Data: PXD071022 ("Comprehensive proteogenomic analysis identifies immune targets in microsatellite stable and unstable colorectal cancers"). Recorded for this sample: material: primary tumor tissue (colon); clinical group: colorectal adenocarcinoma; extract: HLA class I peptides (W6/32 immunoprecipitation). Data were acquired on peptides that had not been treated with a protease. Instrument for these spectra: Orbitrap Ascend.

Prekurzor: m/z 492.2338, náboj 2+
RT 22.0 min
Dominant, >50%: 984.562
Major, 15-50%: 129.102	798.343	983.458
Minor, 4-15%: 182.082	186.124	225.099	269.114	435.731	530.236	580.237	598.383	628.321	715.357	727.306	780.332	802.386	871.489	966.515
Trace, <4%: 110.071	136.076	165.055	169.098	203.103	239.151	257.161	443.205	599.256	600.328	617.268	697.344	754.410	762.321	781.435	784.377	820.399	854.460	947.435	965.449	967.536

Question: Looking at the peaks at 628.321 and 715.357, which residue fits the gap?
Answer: A difference of 87.036 is observed; it matches serine (S), residue mass 87.032.

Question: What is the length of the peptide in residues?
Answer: It has 9 residues.

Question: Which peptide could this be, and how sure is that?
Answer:
1. GKAFSHSSY (high, 99%)

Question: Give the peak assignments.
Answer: 182.082 -> y1 | 269.114 -> y2 | 580.237 -> y5 | 727.306 -> y6 | 798.343 -> y7 | 186.124 -> b2 | 257.161 -> b3 | 628.321 -> b6 | 715.357 -> b7 | 802.386 -> b8 | 780.332 -> y7-H2O | 169.098 -> b2-NH3 | 239.151 -> b3-H2O | 697.344 -> b7-H2O | 784.377 -> b8-H2O | 600.328 -> a6 | 983.458 -> parent | 443.205 -> internal-AFSH | 110.071 -> imm(H) | 136.076 -> imm(Y)

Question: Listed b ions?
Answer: b2, b3, b6, b7 and b8.